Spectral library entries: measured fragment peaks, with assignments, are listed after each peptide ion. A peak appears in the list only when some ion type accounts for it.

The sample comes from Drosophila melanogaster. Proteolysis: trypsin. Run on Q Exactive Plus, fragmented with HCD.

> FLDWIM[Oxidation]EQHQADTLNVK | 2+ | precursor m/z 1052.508
147.1129	220	y1+
233.1653	166	a2+
246.1814	247	y2+
261.1564	217	b2+
302.1129	113	internal-DW
343.1967	110	y3-NH3+
360.2243	354	y3+
376.1870	391	b3+
415.1983	99	internal-LDW
473.3090	115	y4+
534.2711	175	a4+
562.2673	278	b4+
574.3562	396	y5+
647.3560	108	a5+
675.3513	160	b5+
689.3852	136	y6+
715.3431	116	y12++
760.4211	214	y7+
816.3644	92	b13++
832.9236	127	y14-CH4SO++
864.9224	329	y14++
888.4817	148	y8+
890.4394	76	y15-CH4SO++
922.4326	201	y15++
1020.5130	999	p-CH4SO++
1025.5387	338	y9+
1044.0017	246	p-NH3++
1136.5731	111	y10-NH3+
1137.5710	141	y10-NH3+ iso1
1153.5939	166	y10+
1282.6364	240	y11+
1344.6056	90	b10+
1365.6808	261	y12-CH4SO+
1429.6744	294	y12+
1466.6731	73	b12-CH4SO+
1467.6880	84	b12-CH4SO+ iso1
1530.6689	184	b12+
1542.7587	126	y13+
1543.7698	144	y13+ iso1
1744.8064	88	b14+
Probability: 99%

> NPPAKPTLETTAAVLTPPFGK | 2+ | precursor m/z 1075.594
169.0970	25	internal-PA
184.1082	96	a2+
200.1396	19	internal-AK
212.1031	74	b2+
291.1452	61	b3-H2O+
292.1289	22	b3-NH3+
297.1924	89	internal-PAK
309.1558	59	b3+
342.1805	27	internal-PPF
363.1662	56	b4-NH3+
380.1927	82	b4+
394.2451	136	internal-PPAK
399.2028	24	internal-PPFG
448.2557	49	y4+
491.2603	50	b5-NH3+
508.2882	105	b5+
545.3085	999	y5+
628.3450	20	y6-H2O+
646.3557	158	y6+
646.8454	38	b13++
696.3790	21	b14++
696.8799	27	b14++ iso1
759.4395	58	y7+
819.4718	22	b8+
858.5109	22	y8+
886.0036	24	y17++
929.5435	24	y9+
948.5125	19	b9+
970.0473	110	y19++
1000.5793	21	y10+
1018.5755	181	y20++
1066.5920	120	p-H2O++
1067.0875	292	p-NH3++
1202.6782	20	y12+
1221.6493	18	b12+
1292.6846	26	b13+
1331.7218	42	y13+
1391.7550	74	b14+
1504.8398	88	b15+
1587.8767	70	b16-H2O+
1605.8859	266	b16+
1624.8976	21	y16-H2O+
1642.9056	378	y16+
1770.9882	29	y17+
1842.0334	22	y18+
1939.0836	54	y19+
Probability: 99%

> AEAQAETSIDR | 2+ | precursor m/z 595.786
84.0448	59	imm. E-H2O
86.0972	109	imm. L/I
101.0715	84	imm. Q
102.0555	92	imm. E
173.0923	503	a2+
175.1191	201	y1+
183.0766	145	b2-H2O+
200.1033	423	internal-AQ
201.0871	999	b2+
271.1403	132	internal-AQA
272.1245	271	b3+
290.1461	113	y2+
382.1732	102	b4-H2O+
383.1563	74	b4-NH3+
400.1842	76	b4+
451.2210	247	y8-H2O++
487.2345	65	y9-NH3++
490.2629	217	y4+
495.7457	94	y9++
591.3093	442	y5+
720.3521	470	y6+
791.3891	920	y7+
902.4199	123	y8-NH3+
919.4492	341	y8+
973.4658	86	y9-NH3+
990.4841	427	y9+
Probability: 99%